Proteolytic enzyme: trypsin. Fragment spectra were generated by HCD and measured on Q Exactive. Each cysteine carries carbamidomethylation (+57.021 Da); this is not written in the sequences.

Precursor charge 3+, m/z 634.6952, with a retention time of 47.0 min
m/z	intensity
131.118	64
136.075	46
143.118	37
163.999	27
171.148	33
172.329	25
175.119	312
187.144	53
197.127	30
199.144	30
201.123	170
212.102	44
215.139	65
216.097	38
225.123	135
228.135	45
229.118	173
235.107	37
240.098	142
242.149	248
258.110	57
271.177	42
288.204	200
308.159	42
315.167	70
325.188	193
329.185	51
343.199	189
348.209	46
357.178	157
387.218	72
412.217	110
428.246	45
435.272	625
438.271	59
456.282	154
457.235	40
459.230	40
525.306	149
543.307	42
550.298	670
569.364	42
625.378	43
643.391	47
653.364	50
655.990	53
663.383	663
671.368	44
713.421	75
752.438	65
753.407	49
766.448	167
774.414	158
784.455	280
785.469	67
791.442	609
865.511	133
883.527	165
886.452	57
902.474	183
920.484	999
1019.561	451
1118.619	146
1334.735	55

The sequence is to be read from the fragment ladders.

The precursor appears at m/z 634.6952 with charge 3+; its neutral mass is 1901.064 Da.

y series, reading in from the C-terminus, initial value water plus a proton (19.018):
y1 175.119: +156.101 = R
y2 288.204: +113.085 = L/I
y3 435.272: +147.068 = F
y4 550.298: +115.026 = D
y5 663.383: +113.085 = L/I
y6 791.442: +128.059 = Q
y7 920.484: +129.042 = E
y8 1019.561: +99.077 = V
y9 1118.619: +99.058 = V
Beyond the last y ion, up to the whole peptide (MH+): 783.45 = an open gap

Take a proton (1.007) as the start and read the b series from the N-terminus:
b2 242.149: +241.142 = a mass that would fit L/I + Q
b3 343.199: +101.050 = T
b4 456.282: +113.083 = L/I
b5 569.364: +113.082 = L/I
b7 713.421: +144.057 = a mass that would fit G + S
b8 784.455: +71.034 = A
b9 883.527: +99.072 = V

Sequence with mass gaps: (241.142 Da)TLL(144.057 Da)AVVEQLDFLR. L stands for leucine or isoleucine, which have the same mass.

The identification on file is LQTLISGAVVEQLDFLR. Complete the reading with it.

LQ weighs 241.143, for the gap of 241.142.
SG weighs 144.053, for the gap of 144.057.
The peptide's calculated mass is 1901.062 Da.

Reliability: secure
Annotation:
y(7) 920.484
y(4) 550.298
y(5) 663.383
y(3) 435.272
y(6) 791.442
y(8) 1019.561
y(1) 175.119
b(8) 784.455
b(2) 242.149
y(2) 288.204
b(3)-H2O 325.188
b(3) 343.199
y(7)-H2O 902.474
internal VE 229.118
internal IS 201.123
b(8)-H2O 766.448
b(9) 883.527
y(6)-NH3 774.414
internal VEQ 357.178
b(4) 456.282
y(9) 1118.619
internal EQ-H2O 240.098
b(2)-NH3 225.123
b(9)-H2O 865.511
b(7) 713.421
y(6)-H2O 2+ 387.218
internal SGAV 315.167
internal TL 215.139
b(4)-H2O 438.271
internal EQ 258.110
internal TL-CO 187.144
internal ISGA 329.185
internal GAV 228.135
y(2)-NH3 271.177
b(5) 569.364
internal SGA 216.097
internal VV-CO 171.148
internal TL-H2O 197.127
internal VV 199.144